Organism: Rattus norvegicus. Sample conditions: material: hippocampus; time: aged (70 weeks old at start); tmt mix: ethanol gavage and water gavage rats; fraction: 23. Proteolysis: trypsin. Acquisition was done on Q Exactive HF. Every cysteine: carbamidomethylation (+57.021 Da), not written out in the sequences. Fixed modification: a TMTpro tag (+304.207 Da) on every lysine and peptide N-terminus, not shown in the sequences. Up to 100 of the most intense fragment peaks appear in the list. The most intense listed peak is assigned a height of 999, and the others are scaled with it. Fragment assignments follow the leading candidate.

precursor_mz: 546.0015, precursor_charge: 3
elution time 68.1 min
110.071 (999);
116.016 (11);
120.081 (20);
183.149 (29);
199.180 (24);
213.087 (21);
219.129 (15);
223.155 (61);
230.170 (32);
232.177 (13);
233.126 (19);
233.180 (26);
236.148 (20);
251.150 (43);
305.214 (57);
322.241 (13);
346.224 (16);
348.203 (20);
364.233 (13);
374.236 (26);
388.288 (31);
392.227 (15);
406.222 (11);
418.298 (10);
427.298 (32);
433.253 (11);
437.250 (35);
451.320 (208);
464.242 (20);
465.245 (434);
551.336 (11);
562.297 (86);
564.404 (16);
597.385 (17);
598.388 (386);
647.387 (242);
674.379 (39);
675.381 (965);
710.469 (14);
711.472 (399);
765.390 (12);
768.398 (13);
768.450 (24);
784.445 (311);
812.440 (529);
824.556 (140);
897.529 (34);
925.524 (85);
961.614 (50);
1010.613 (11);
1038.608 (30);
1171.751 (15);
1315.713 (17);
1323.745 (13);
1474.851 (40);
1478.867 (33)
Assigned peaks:
y1+ 451.320
y2+ 598.388
y3+ 711.472
y4+ 824.556
y5+ 961.614
y7+ 1171.751
b1+ 465.245
b2+ 562.297
b3+ 675.381
b4+ 812.440
b5+ 925.524
b6+ 1038.608
a1+ 437.250
a3+ 647.387
a4+ 784.445
a5+ 897.529
a6+ 1010.613
internal-LH-CO 223.155
internal-LH 251.150
internal-PLH 348.203
internal-LHI 364.233
Imm-H 110.071
Imm-F 120.081
cleaved tag 305.214
Best hit: CPLHIIFK
Probability correct: 99%
Not ruled out: none
Theoretical neutral mass: 1634.9828 Da | Precursor error: -0.0 ppm | Matched intensity: 89% | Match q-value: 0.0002 | Neutral mass: 1634.983 Da | Residues the ladder does not order: none